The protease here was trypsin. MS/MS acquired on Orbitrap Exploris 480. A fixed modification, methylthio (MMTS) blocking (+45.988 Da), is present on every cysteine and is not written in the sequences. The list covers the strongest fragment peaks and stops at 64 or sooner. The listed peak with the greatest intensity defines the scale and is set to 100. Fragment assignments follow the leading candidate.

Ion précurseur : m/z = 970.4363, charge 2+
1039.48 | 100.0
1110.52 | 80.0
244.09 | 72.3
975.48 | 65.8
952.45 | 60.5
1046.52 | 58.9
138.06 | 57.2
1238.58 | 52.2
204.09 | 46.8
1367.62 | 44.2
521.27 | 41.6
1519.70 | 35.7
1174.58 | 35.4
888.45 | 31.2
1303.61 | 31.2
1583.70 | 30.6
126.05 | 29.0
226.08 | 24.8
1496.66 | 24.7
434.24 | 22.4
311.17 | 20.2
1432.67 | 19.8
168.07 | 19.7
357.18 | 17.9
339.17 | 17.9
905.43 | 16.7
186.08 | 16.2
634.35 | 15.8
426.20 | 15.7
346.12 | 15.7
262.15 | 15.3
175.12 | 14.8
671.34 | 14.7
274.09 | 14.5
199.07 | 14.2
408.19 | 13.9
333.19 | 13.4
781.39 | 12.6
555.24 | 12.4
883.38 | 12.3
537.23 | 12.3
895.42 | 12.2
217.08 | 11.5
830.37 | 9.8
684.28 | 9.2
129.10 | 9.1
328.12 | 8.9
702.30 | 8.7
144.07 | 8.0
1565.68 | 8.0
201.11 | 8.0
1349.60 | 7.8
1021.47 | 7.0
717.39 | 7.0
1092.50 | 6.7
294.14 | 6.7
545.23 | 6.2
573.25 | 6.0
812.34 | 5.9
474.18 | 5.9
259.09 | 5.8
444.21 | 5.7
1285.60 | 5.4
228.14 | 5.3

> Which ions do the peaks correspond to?
175.12 → y1 +R
262.15 → y2 +S
333.19 → y3 +A
434.24 → y4 +T
521.27 → y5 +S
634.35 → y6 +L
781.39 → y7 +M[+15.9949]
895.42 → y8 +N
952.45 → y9 +G
1039.48 → y10 +S
1110.52 → y11 +A
1238.58 → y12 +Q
1367.62 → y13 +E
1496.66 → y14 +E
1583.70 → y15 +S
244.09 → b2 +EN
357.18 → b3 +I
444.21 → b4 +S
573.25 → b5 +E
702.30 → b6 +E
717.39 → y7-CH4SO
888.45 → y9-CH4SO
975.48 → y10-CH4SO
1021.47 → y10-H2O
1046.52 → y11-CH4SO
1092.50 → y11-H2O
1174.58 → y12-CH4SO
1303.61 → y13-CH4SO
1349.60 → y13-H2O
1432.67 → y14-CH4SO
1519.70 → y15-CH4SO
1565.68 → y15-H2O
226.08 → b2-H2O
339.17 → b3-H2O
426.20 → b4-H2O
555.24 → b5-H2O
684.28 → b6-H2O
812.34 → b7-H2O
883.38 → b8-H2O
217.08 → internal SE
228.14 → internal NI
259.09 → internal EE
346.12 → internal SEE
474.18 → internal SEEQ

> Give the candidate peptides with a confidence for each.
ENISEEQASGNM[+15.9949]LSTASR (near certain, 99%)

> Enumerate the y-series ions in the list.
y1, y2, y3, y4, y5, y6, y7, y8, y9, y10, y11, y12, y13, y14 and y15.

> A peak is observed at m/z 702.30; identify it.
The ion b6 accounts for m/z 702.30: the first 6 residues (ENISEE), charge 1+.